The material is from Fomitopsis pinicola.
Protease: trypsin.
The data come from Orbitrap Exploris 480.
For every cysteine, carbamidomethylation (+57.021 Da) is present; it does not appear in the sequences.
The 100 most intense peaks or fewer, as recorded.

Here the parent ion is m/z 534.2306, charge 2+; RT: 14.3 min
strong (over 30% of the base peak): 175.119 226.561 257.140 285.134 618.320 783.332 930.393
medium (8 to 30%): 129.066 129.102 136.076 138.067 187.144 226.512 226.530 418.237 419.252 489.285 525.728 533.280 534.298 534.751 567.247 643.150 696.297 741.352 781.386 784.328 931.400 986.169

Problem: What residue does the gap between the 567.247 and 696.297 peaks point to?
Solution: Difference 129.050, in line with glutamate (E) (residue mass 129.043).

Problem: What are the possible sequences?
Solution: HFSEGGYDR (confidence 99%)

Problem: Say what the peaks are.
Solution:
mz,ion
175.119,y(1)
567.247,y(5)
696.297,y(6)
783.332,y(7)
930.393,y(8)
285.134,b(2)
257.140,a(2)
136.076,imm Y
784.328,y(7) isotope
931.400,y(8) isotope

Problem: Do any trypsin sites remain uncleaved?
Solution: It has none.

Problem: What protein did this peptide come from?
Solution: Cobalamin-independent methionine synthase MetE C-terminal/archaeal domain-containing protein (FOMPIDRAFT_1024052, S8FE31, Fomitopsis schrenkii), residues 268 to 276.